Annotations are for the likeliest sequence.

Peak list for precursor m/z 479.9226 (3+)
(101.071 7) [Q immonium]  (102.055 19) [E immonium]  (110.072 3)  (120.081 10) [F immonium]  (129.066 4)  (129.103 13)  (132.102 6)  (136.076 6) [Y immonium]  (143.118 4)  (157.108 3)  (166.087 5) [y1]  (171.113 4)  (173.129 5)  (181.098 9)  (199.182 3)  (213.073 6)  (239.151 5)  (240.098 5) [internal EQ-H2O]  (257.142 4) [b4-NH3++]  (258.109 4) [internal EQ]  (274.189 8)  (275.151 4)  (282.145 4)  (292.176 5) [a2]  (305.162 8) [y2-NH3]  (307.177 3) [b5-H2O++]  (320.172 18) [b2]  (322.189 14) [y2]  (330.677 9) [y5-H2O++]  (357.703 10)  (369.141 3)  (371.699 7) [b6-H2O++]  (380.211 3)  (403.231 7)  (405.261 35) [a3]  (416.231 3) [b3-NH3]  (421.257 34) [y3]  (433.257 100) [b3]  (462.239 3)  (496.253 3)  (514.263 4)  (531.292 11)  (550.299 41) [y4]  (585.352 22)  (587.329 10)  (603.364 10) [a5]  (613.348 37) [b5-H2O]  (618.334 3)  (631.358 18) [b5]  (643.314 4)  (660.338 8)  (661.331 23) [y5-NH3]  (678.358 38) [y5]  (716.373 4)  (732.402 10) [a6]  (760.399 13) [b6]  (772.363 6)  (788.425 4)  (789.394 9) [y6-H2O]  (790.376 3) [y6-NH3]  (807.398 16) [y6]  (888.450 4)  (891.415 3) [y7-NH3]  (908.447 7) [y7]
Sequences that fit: {"RYLPTEQEVRF": "99%"}
PTMs: none
Molecular formula: C65H100N18O19
Theoretical neutral mass: 1436.7412 Da
Matched intensity: 73%
Bond coverage: 9 of 10
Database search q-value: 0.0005
Source protein: FAD-dependent oxidoreductase domain-containing protein 2 (FOXRED2, Q8IWF2)
Measured neutral mass: 1436.746 Da
Residues whose order the peaks leave open: R1-Y2

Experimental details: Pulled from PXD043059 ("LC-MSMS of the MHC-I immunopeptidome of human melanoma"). Derived from Homo sapiens. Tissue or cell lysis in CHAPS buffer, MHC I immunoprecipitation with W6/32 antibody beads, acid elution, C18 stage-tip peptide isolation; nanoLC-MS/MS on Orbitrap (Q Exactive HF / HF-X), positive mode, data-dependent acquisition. Sample details: extract: MHC class I immunoprecipitated peptides. No protease digestion was performed before the peptides were measured.